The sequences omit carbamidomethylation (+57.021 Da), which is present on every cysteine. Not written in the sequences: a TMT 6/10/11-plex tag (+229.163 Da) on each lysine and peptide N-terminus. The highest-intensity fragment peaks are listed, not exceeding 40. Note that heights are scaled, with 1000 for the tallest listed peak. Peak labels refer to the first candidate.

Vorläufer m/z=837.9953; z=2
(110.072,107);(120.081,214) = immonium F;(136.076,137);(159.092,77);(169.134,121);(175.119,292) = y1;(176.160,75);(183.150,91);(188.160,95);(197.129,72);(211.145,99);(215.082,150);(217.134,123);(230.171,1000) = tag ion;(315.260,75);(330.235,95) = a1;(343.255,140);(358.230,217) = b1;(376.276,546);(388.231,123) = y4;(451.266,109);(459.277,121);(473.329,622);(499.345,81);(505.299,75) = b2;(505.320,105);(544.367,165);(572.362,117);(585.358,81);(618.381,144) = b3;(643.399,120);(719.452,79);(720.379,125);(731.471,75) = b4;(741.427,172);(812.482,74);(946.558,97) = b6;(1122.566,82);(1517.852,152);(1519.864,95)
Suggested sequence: QFLLTNLVEVGGR
Match probability: 99%
PTMs: only the fixed ones
Theoretical neutral mass: 1673.9667 Da
Bond coverage: 7 of 12
Taxon: Mus musculus
Neutral mass: 1673.976 Da
Order not fixed by the main ion series: T5-N6, L7-E9, V10-G12

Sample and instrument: Source organism: Mus musculus. Conditions of this sample: material: skeletal muscle. Proteins were subjected to digestion with trypsin. Acquired on Q Exactive HF.